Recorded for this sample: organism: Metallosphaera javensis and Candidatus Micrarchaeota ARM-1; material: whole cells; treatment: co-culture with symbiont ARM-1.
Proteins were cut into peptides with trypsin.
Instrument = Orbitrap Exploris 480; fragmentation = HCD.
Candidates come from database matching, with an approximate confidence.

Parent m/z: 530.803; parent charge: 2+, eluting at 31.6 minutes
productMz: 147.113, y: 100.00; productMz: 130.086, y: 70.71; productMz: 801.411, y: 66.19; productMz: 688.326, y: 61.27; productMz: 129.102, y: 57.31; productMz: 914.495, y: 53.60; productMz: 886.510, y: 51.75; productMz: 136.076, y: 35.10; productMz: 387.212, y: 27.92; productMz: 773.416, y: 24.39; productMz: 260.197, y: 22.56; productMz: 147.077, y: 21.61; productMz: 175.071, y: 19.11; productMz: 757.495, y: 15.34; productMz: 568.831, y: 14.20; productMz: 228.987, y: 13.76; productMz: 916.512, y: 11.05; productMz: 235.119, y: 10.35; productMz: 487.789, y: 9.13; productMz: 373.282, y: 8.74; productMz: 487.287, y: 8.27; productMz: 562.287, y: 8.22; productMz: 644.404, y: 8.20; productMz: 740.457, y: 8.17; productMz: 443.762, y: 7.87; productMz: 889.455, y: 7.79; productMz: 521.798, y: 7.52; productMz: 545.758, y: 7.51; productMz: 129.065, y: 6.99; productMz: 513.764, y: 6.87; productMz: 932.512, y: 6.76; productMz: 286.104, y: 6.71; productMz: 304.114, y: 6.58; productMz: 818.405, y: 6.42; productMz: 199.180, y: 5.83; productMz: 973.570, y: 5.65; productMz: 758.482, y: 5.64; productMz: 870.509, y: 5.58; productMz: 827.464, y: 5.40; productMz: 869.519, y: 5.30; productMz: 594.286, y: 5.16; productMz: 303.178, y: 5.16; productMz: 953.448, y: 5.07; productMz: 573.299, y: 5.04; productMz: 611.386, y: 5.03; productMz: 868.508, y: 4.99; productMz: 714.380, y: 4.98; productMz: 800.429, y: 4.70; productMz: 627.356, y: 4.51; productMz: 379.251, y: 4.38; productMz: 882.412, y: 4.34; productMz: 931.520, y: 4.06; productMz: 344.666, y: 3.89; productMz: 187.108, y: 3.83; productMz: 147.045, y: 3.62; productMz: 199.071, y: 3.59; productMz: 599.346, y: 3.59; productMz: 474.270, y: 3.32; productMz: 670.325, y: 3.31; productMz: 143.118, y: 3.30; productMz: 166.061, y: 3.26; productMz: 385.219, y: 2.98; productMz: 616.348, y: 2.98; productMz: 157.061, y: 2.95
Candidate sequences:
1. SSEIRDLLK | near certain, 99%
Modifications: none; Elemental formula: C45H81N13O16; Calculated mass: 1059.5924 Da; Bond coverage: 8 of 8; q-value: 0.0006; Observed mass: 1059.591 Da
Labelled peaks:
y1-H2O	129.102
y1-NH3	130.086
a2	147.077
y1	147.113
b2-H2O	157.061
b2	175.071
y2	260.197
b3-H2O	286.104
b3	304.114
b6^2+	344.666
y3	373.282
y6^2+	379.251
int IRD	385.219
y8^2+	487.287
y8^2+ 13C	487.789
p-H2O^2+	521.798
b5	573.299
y5	644.404
b6	688.326
y6	757.495
a7	773.416
b7	801.411
b8	914.495
y8	973.570